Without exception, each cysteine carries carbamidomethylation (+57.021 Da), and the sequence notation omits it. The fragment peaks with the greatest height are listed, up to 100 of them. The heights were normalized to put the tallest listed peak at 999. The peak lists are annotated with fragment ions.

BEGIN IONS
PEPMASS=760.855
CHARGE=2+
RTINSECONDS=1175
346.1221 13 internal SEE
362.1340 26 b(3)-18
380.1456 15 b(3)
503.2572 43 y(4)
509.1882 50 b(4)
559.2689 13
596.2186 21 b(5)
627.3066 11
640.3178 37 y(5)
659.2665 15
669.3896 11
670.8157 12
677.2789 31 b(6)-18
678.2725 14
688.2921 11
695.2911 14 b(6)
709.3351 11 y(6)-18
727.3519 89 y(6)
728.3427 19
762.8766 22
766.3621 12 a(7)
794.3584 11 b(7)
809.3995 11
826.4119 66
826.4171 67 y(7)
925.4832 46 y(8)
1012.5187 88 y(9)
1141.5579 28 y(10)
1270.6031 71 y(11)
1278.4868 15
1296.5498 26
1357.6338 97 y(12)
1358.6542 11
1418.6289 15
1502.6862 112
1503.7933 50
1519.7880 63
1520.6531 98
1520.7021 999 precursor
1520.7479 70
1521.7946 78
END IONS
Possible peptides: {"YSEESVVSHNQNK": "99%"}
Mods: none | Formula: C63H97N19O25 | Calculated mass: 1519.6903 Da | Explained intensity: 70% | Observed mass: 1519.695 Da

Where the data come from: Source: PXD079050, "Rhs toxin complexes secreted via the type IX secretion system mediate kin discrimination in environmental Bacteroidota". The material is from Chryseobacterium nematophagum. Recorded for this sample: material: culture supernatant (secreted proteins); time: overnight culture; extract: TCA precipitation. Proteolysis: trypsin. Spectra from timsTOF HT.